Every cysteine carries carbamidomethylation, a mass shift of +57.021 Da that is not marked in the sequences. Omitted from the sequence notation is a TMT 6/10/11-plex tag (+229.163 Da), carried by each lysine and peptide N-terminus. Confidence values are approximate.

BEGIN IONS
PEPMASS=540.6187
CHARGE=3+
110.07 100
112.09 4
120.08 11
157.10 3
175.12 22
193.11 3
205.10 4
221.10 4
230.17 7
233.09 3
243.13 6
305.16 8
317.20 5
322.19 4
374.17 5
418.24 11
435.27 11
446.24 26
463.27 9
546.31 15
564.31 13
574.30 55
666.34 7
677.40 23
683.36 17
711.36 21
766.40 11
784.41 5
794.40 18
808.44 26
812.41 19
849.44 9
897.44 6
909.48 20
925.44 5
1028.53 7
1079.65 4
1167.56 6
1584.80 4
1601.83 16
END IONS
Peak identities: 175.12 (y1+), 322.19 (y2+), 435.27 (y3+), 564.31 (y4+), 677.40 (y5+), 808.44 (y6+), 909.48 (y7+), 317.20 (b1+), 446.24 (b2+), 574.30 (b3+), 711.36 (b4+), 812.41 (b5+), 305.16 (y2-NH3+), 418.24 (y3-NH3+), 1028.53 (y8-H2O+), 794.40 (b5-H2O+), 925.44 (b6-H2O+), 1167.56 (b8-H2O+), 546.31 (a3+), 683.36 (a4+), 784.41 (a5+), 205.10 (int(TM-CO)), 233.09 (int(TM)), 243.13 (int(LE)), 374.17 (int(MLE)), 110.07 (imm(H)), 112.09 (imm(R-NH3)), 120.08 (imm(F)), 230.17 (whole tag)
Interpretation: SEQHTMLELFR, high
PTMs: only the fixed ones | Formula: C68[13C]4H115N18[15N]O21S | Matched intensity: 86% | Cleavages seen: 10 of 10 | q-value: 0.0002 | Protein match: Vacuolar protein sorting-associated protein 53 homolog (NEMVEDRAFT_v1g115608, A7SEW1) | Organism: Nematostella vectensis | Precursor neutral mass: 1618.834 Da

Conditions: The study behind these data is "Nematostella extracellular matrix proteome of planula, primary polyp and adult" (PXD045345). Source organism: Nematostella vectensis. The sample: material: decellularized mesoglea (extracellular matrix). Digested with trypsin. Spectrometer: Q Exactive.